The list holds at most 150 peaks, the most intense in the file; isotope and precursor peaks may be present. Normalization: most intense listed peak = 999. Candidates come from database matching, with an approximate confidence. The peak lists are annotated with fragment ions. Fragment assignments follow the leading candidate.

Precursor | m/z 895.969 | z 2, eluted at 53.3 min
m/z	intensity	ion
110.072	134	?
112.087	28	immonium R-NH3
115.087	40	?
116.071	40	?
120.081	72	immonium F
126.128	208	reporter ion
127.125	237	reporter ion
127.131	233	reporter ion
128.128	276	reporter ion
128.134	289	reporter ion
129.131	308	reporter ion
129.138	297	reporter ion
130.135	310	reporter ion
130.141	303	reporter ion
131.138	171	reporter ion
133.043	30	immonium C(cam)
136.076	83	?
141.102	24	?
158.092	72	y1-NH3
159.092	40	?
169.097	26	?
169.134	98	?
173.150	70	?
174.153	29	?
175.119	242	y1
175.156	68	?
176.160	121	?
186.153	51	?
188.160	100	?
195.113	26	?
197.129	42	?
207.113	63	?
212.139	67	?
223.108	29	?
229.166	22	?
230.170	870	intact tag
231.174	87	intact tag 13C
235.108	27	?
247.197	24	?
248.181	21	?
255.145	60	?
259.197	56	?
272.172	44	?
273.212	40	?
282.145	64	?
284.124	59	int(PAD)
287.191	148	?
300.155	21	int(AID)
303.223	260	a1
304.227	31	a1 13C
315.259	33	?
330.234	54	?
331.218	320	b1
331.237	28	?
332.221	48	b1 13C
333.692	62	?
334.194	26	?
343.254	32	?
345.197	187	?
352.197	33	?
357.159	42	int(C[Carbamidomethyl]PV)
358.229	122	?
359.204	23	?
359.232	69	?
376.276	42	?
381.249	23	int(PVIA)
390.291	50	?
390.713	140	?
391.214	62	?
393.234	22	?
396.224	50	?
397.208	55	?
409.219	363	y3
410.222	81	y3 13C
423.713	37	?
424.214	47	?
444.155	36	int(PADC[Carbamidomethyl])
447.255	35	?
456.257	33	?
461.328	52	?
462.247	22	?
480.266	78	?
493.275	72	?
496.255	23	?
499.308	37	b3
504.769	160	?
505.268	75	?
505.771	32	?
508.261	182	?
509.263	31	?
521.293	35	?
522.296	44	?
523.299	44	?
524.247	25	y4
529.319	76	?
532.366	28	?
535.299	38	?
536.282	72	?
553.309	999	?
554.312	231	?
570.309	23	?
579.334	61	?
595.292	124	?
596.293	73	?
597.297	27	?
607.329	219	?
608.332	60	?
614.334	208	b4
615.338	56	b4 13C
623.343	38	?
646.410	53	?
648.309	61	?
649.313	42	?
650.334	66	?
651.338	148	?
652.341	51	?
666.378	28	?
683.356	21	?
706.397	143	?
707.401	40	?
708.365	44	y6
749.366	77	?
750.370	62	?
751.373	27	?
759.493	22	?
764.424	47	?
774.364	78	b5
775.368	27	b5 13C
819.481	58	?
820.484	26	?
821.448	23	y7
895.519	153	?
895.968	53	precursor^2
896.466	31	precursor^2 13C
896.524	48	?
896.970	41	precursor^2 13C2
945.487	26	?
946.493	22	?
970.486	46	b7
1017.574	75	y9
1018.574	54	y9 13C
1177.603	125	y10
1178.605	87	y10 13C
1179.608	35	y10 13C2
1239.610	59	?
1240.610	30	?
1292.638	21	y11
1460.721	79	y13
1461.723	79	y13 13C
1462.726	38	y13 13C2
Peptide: [TMT6plex]-TPADC[Carbamidomethyl]PVIAIDSFR
Confidence: 99%
Theoretical neutral mass: 1789.9236 Da
Explained intensity: 48%
Protein match: Endoplasmic reticulum resident protein 44 (Erp44, Q9D1Q6)
Residues whose order the peaks leave open: P2-A3, P6-V7, A9-I10, S12-F13

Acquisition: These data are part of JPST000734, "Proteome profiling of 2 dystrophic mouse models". The biological material was derived from Mus musculus. Sample conditions: strain: C57BL/6 background; material: tibialis anterior muscle; health: mixed: healthy and Duchenne muscular dystrophy models; time: 16 weeks of age; multiplexed genotypes: wild type, mdx, mdx52 (3 mice each); fraction: IEF fraction 22. Protease for the digest: trypsin. Fragmentation: HCD; instrument: Q Exactive.